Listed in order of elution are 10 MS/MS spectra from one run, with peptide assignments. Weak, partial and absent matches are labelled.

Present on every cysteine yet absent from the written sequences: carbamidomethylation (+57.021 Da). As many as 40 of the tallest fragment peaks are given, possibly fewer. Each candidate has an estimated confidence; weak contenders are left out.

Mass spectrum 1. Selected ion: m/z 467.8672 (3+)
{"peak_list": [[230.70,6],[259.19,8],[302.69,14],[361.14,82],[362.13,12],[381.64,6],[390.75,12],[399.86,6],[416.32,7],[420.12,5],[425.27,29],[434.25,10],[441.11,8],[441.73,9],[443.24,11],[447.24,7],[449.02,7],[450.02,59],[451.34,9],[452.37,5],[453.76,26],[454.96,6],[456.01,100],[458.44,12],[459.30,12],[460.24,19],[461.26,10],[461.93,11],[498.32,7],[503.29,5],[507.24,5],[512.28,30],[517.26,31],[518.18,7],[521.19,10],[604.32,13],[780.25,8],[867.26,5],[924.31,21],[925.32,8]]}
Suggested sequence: EGDHEETSGVGER [0.90]
Explained peaks: 230.70 is y4++, 259.19 is y5++, 302.69 is y6++, 361.14 is y3, 362.13 is y3 13C, 390.75 is b7-H2O++, 434.25 is b8-H2O++, 443.24 is b8++ or y4-NH3, 460.24 is y4, 461.93 is parent-H2O+++, 512.28 is b10-H2O++, 517.26 is y5, 518.18 is y5 13C, 521.19 is b10++, 604.32 is y6, 780.25 is b7-H2O, 867.26 is b8-H2O, 924.31 is b9-H2O, 925.32 is b9-H2O 13C

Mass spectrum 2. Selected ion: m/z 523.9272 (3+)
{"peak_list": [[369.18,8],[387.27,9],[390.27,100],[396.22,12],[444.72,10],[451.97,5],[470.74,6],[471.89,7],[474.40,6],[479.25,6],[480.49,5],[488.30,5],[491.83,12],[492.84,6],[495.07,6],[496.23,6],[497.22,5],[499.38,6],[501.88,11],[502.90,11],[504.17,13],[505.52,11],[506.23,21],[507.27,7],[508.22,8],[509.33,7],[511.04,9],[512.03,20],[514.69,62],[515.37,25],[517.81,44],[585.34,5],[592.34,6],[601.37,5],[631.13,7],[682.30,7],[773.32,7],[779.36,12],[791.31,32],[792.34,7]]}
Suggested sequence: PPTAGHTEPPSEPPR [0.90]
Explained peaks: 369.18 is y3, 387.27 is b8-H2O++, 390.27 is y7++, 396.22 is b8++ or a5, 444.72 is b9++, 491.83 is y14+++, 505.52 is y9++, 517.81 is parent-H2O+++, 585.34 is y5, 601.37 is b12++, 682.30 is y6, 779.36 is y7, 791.31 is b8, 792.34 is b8 13C

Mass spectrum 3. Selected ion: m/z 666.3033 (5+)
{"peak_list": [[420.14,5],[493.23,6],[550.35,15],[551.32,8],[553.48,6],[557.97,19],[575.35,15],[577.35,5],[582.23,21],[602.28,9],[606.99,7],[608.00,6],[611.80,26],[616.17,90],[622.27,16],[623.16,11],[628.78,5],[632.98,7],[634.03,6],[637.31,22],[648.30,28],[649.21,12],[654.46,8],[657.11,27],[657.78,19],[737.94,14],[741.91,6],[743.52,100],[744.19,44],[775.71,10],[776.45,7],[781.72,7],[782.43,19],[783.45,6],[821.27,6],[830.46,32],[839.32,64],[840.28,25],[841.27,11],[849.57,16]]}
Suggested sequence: NSSYVHSSLHRHIISHSGNNPYGCEECGK picked at isotope +1 [0.85] or another sequence or form [0.15]
Explained peaks: 493.23 is y4, 550.35 is y9++, 622.27 is y5, 743.52 is b20+++, 782.43 is y6, 783.45 is y6 13C, 821.27 is y7-H2O, 830.46 is b22+++, 839.32 is y7, 840.28 is y7 13C

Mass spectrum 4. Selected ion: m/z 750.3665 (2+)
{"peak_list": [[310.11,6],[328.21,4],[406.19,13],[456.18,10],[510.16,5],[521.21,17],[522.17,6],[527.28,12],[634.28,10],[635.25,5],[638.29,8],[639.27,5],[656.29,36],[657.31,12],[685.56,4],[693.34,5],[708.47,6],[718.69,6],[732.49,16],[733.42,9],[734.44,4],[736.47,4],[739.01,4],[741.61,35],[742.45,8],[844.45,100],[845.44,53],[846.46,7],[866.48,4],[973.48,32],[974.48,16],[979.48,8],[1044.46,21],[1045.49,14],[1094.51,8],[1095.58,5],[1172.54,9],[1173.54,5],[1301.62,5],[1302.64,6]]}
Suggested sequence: PTEQAEPLLDACR [0.90]
Explained peaks: 310.11 is b3-H2O, 328.21 is b3, 406.19 is y3, 456.18 is b4, 510.16 is b5-NH3, 521.21 is y4, 522.17 is y4 13C, 527.28 is b5, 634.28 is y5, 635.25 is y5 13C, 638.29 is b6-H2O, 656.29 is b6, 657.31 is b6 13C, 741.61 is parent-H2O++, 844.45 is y7, 845.44 is y7 13C, 866.48 is b8, 973.48 is y8, 974.48 is y8 13C, 979.48 is b9, 1044.46 is y9, 1045.49 is y9 13C, 1094.51 is b10, 1095.58 is b10 13C, 1172.54 is y10, 1173.54 is y10 13C, 1301.62 is y11

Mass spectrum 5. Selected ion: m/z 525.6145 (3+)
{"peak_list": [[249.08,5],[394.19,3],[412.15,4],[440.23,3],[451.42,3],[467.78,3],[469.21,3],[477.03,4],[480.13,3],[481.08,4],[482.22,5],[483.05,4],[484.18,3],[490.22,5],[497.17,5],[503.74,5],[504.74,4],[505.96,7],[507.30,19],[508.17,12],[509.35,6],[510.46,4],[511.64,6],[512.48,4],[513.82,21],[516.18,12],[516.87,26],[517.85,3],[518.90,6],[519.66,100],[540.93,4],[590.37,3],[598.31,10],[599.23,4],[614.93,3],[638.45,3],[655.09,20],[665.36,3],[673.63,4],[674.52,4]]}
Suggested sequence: EHLDLSQNLLQHK [0.99]
Explained peaks: 507.30 is y4-H2O, 516.87 is b9-H2O++, 519.66 is parent-H2O+++, 598.31 is y10++, 638.45 is y5, 655.09 is y11++

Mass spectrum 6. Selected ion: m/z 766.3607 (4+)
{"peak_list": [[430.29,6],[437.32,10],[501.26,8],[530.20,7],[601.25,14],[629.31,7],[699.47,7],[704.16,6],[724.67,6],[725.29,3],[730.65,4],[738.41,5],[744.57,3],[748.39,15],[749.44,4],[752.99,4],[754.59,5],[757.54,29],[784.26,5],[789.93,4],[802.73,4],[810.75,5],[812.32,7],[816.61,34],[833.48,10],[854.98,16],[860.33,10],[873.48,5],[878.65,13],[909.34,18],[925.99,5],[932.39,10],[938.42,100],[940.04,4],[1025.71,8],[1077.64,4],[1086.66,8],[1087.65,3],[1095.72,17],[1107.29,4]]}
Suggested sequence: YSFMPHYPSSSLSSGHVHSTPFQAGTPR [0.90]
Explained peaks: 430.29 is y4, 437.32 is y8++, 501.26 is y5, 629.31 is y6, 699.47 is b12++, 789.93 is y15++, 833.48 is y16++, 854.98 is b23+++, 873.48 is y8, 878.65 is b24+++, 938.42 is y26+++, 1095.72 is b20++

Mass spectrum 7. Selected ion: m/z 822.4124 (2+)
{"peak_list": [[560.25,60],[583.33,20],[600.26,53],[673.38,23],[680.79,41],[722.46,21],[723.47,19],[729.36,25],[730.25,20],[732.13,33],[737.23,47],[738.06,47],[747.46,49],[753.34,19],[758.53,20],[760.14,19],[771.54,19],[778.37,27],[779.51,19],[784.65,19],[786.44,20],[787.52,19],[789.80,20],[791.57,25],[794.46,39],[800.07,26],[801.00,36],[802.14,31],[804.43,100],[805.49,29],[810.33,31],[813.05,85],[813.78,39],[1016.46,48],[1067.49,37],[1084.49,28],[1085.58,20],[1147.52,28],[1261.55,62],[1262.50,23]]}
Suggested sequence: GILVNMDNNIIQHY [0.99]
Explained peaks: 560.25 is y4, 673.38 is y5, 680.79 is y11++, 737.23 is y12++, 813.05 is parent-H2O++, 1016.46 is y8, 1067.49 is b10-NH3, 1084.49 is b10, 1085.58 is b10 13C, 1147.52 is y9, 1261.55 is y10, 1262.50 is y10 13C

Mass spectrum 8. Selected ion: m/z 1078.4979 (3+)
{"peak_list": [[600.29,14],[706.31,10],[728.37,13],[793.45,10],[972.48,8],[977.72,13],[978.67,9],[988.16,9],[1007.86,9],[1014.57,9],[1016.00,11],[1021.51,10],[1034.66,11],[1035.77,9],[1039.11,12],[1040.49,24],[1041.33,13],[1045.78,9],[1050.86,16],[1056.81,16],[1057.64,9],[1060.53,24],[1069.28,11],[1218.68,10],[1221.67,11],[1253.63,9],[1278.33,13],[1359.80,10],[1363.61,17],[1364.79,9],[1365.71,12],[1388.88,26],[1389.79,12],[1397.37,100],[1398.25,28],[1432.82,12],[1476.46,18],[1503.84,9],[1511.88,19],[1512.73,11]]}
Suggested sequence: LPASAPLFM[+15.9949]LDLYHAMAGDDDEDGAPAEQR picked at isotope +1 [0.45] or LPASAPLFMLDLYHAM[+15.9949]AGDDDEDGAPAEQR picked at isotope +1 [0.40]
Explained peaks, assuming the first: 600.29 is y5, 728.37 is y7, 793.45 is b14++, 972.48 is y9, 1016.00 is b19++, 1218.68 is y22++, 1365.71 is b26++, 1397.37 is y25++, 1432.82 is y26++, 1476.46 is y27++, 1511.88 is y28++

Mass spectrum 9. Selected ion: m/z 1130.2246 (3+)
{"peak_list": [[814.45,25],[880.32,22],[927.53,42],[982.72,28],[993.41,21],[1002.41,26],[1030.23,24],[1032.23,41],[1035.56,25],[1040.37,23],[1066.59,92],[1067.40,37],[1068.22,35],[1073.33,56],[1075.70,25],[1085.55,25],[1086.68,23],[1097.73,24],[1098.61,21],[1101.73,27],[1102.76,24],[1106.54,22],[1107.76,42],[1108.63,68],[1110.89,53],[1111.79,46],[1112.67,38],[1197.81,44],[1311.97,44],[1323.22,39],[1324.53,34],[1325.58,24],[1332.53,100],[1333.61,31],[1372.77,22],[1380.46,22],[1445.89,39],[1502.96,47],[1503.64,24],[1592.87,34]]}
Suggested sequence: GILVNMDNN[+0.9840]IIQHYSNHVAFLLDM[+15.9949]GELDGK picked at isotope +1 [0.25] or GILVNMDN[+0.9840]NIIQHYSNHVAFLLDM[+15.9949]GELDGK picked at isotope +1 [0.25] or GILVNMDNNIIQHYSNHVAFLLDM[+15.9949]GELDGK picked at isotope +2 [0.20] or GILVNMDNNIIQHYSN[+0.9840]HVAFLLDM[+15.9949]GELDGK picked at isotope +1 [0.10] or another sequence or form [0.20]
Explained peaks, assuming the first: 880.32 is y8, 993.41 is y9, 1035.56 is y27+++, 1073.33 is y28+++, 1085.55 is b10, 1106.54 is y10, 1110.89 is y29+++, 1311.97 is b23++, 1323.22 is y23++, 1324.53 is y12, 1325.58 is y12 13C, 1380.46 is y24++, 1502.96 is y26++, 1592.87 is b28++

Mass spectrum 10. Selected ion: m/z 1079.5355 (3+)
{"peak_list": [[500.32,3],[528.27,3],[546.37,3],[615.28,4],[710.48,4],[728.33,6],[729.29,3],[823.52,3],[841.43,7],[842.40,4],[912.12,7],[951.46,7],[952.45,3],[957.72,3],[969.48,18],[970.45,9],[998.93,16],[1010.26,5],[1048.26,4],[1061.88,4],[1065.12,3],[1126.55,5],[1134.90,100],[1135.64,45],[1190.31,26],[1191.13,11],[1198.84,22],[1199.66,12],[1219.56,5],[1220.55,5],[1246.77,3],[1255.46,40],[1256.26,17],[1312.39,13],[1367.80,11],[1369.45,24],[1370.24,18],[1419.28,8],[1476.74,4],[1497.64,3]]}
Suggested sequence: SPTDVDILQPSFNFLYWSLHQTTPSSQK [0.90]
Explained peaks: 500.32 is b5, 528.27 is y5-H2O, 546.37 is y5, 615.28 is b6, 710.48 is b7-H2O, 728.33 is b7, 823.52 is b8-H2O, 841.43 is b8, 842.40 is b8 13C, 912.12 is y15++, 951.46 is b9-H2O, 969.48 is b9, 970.45 is b9 13C, 1126.55 is y10, 1134.90 is y19++, 1135.64 is b11-H2O, 1198.84 is y20++, 1255.46 is y21++, 1369.45 is y23++

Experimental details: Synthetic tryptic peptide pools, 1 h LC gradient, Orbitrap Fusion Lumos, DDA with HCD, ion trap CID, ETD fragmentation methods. The sample: run type: standard; material: synthetic tryptic peptide pool. MS/MS fragmentation: CID. Fragment m/z values are accurate only to about 0.5. Material: synthetic peptides.